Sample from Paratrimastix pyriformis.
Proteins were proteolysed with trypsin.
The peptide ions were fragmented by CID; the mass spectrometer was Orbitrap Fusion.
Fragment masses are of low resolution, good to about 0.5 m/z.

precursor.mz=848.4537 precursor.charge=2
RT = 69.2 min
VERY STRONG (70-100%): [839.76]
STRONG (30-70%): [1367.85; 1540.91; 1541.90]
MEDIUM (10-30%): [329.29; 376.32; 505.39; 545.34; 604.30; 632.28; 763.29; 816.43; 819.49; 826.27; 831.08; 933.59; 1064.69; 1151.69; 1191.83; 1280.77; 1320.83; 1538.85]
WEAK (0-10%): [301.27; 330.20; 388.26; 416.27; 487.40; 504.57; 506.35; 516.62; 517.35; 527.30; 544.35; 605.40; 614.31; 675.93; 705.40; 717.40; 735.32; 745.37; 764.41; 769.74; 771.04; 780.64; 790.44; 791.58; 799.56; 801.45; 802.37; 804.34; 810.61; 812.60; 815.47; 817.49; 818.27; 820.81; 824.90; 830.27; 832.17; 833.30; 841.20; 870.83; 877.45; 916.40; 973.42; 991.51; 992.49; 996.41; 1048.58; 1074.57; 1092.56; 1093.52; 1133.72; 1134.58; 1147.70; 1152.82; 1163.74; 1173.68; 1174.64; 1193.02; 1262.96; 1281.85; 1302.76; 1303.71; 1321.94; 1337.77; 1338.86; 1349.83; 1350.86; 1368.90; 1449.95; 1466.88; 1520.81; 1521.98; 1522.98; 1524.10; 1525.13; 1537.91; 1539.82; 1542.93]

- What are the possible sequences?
  [TMT6plex]-VSESMNNTVEK[TMT6plex]
Posterior probability: 0.99
Lower-ranked matches: none in contention

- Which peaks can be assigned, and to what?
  {"376.32": "y1", "505.39": "y2", "604.30": "y3", "705.40": "y4", "819.49": "y5", "933.59": "y6", "1064.69": "y7", "1151.69": "y8", "1280.77": "y9", "1367.85": "y10", "329.29": "b1", "416.27": "b2", "545.34": "b3", "632.28": "b4", "763.29": "b5", "877.45": "b6", "991.51": "b7", "1092.56": "b8", "1191.83": "b9", "1320.83": "b10", "487.40": "y2-H2O", "802.37": "y5-NH3", "916.40": "y6-NH3", "1349.83": "y10-H2O", "527.30": "b3-H2O", "614.31": "b4-H2O", "745.37": "b5-H2O", "1074.57": "b8-H2O", "1173.68": "b9-H2O", "1302.76": "b10-H2O", "1303.71": "b10-NH3", "301.27": "a1", "517.35": "a3", "839.76": "p-H2O^2", "506.35": "y2 isotope", "605.40": "y3 isotope", "764.41": "b5 isotope", "992.49": "b7 isotope", "1093.52": "b8 isotope", "1152.82": "y8 isotope", "1193.02": "b9 isotope", "1281.85": "y9 isotope", "1321.94": "b10 isotope", "1368.90": "y10 isotope"}

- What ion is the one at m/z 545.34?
  m/z 545.34, ion b3, the first 3 residues (VSE), charge 1+.

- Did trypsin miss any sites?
  No missed cleavages.

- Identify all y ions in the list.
  y1, y2, y3, y4, y5, y6, y7, y8, y9 and y10.